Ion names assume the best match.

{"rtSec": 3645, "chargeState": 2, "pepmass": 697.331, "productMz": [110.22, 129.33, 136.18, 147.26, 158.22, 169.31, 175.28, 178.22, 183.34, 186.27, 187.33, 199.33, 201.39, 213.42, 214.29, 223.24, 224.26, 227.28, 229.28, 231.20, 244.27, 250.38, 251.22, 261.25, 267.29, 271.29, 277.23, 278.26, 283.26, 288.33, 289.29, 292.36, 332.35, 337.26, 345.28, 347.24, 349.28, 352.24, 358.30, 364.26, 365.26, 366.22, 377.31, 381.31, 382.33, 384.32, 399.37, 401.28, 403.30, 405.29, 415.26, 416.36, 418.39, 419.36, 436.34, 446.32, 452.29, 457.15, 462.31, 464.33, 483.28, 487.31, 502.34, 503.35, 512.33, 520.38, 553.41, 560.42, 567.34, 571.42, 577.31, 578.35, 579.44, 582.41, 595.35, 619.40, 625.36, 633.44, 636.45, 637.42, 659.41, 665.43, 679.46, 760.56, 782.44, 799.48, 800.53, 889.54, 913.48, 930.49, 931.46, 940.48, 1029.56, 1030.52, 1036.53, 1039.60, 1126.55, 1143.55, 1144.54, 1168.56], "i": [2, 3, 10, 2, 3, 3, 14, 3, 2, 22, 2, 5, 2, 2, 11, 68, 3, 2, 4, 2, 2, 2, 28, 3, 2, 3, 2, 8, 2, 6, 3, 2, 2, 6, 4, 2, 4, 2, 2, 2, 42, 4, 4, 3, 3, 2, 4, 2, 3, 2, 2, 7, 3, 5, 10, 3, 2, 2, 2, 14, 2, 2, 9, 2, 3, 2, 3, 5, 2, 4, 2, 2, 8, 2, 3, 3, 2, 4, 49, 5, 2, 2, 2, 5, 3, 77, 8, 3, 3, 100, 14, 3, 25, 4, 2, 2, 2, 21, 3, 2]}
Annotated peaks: 930.49 [y7], 799.48 [y6], 223.24 [a2], 636.45 [y5], 365.26 [b3], 251.22 [b2], 1029.56 [y8], 1143.55 [y9], 175.28 [y1], 931.46 [y7 M+1], 464.33 [b4], 436.34 [a4], 136.18 [imm(Y)], 579.44 [y4], 800.53 [y6 M+1], 416.36 [y3], 288.33 [y2], 337.26 [a3], 637.42 [y5 M+1], 1030.52 [y8 M+1], 366.22 [b3 M+1], 399.37 [y3-NH3], 913.48 [y7-NH3], 1144.54 [y9 M+1], 446.32 [b4-H2O], 782.44 [y6-NH3], 271.29 [y2-NH3], 158.22 [y1-NH3], 619.40 [y5-NH3], 595.35 [b5], 347.24 [b3-H2O], 578.35 [b5-NH3], 577.31 [b5-H2O]
Match: SYNVMYGYQLR, 0.99
PTMs: none
Cleavages seen: 9 of 10
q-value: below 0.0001
Measured neutral mass: 1392.647 Da
Residues the ladder does not order: S1-Y2

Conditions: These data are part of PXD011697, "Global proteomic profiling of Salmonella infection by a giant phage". The sample material stems from Salmonella phage SPN3US. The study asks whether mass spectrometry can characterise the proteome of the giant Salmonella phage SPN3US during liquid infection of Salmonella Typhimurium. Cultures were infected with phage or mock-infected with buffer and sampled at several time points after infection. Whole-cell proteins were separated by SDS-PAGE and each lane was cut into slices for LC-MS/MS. Sample details: material: cells; medium: M9CA medium with glucose. Digestion enzyme: trypsin. Note that the instrument was Orbitrap Fusion Lumos. Expect fragment mass errors of up to 0.5 m/z.